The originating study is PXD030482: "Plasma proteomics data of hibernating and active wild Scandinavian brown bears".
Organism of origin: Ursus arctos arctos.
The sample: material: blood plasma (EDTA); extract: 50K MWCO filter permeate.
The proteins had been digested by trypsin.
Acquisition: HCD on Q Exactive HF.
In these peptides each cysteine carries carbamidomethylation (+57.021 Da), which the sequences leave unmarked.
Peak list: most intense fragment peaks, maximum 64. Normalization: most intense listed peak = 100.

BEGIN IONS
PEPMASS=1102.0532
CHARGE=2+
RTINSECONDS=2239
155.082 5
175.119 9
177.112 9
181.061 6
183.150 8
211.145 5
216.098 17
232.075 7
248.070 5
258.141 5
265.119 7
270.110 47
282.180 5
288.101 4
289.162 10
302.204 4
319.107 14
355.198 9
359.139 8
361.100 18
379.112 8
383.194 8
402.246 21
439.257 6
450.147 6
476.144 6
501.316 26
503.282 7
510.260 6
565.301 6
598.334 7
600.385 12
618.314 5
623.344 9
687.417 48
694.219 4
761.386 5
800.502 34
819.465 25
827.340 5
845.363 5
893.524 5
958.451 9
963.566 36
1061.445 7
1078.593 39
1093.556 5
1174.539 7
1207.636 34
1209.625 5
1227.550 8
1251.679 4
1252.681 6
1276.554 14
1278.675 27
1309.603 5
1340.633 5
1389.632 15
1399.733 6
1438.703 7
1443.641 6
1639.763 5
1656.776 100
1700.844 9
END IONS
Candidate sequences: {"LREQIGPVTQ(+0.98)EFWDNLEK": "45%", "LREQ(+0.98)IGPVTQEFWDNLEK": "10%"}
Peak annotations (best match): 503.282 = y4 | 618.314 = y5 | 893.524 = b8 | 1093.556 = precursor-NH3++ | 1399.733 = b12 | 1700.844 = b14